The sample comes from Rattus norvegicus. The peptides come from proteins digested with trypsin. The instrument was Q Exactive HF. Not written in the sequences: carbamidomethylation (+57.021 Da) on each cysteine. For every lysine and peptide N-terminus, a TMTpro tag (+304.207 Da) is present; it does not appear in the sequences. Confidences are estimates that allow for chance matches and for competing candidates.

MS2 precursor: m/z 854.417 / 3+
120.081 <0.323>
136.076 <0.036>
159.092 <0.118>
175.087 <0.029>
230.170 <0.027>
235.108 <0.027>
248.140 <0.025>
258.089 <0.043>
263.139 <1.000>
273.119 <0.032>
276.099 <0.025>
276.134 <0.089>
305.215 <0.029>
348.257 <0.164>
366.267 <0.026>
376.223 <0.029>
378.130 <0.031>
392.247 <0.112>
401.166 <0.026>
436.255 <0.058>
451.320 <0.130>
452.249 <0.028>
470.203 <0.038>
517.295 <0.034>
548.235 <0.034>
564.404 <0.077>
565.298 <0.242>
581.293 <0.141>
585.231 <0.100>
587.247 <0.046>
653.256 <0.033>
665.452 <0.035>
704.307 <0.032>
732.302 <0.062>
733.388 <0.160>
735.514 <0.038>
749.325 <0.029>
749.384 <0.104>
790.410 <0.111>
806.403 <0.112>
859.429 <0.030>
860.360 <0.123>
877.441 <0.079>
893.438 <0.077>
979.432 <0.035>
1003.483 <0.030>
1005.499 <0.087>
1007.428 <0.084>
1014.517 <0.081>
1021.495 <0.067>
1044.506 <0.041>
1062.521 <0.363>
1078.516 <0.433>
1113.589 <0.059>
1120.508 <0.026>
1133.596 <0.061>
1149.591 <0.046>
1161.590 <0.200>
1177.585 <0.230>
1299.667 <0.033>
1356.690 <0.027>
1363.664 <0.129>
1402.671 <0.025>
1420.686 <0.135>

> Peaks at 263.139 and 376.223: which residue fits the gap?
Gap 113.084: leucine or isoleucine (L/I), residue mass 113.084.

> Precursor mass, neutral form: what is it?
M = (m/z − 1.00728) × 3 = 2560.229 Da.

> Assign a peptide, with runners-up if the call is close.
MEPAGSQGVW(ox)GLDDFQFLPF
Certainty: fairly high
Competing matches: M(ox)EPAGSQGVWGLDDFQFLPF [very low]
These differ only in where the modification sits.

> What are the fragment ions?
immonium F 120.081, immonium W 159.092, internal-FQ-CO 248.140, y2+ 263.139, internal-GSQ 273.119, internal-FQ 276.134, whole tag 305.215, y3+ 376.223, internal-DDF 378.130, internal-GLDD 401.166, b1+ 436.255, b2+ 565.298, b4+ 733.388, b5+ 790.410, b6-H2O+ 859.429, b6+ 877.441, b7+ 1005.499, b8-H2O+ 1044.506, b8+ 1062.521, a9+ 1133.596, b9+ 1161.590, b10+ 1363.664, b11-H2O+ 1402.671, b11+ 1420.686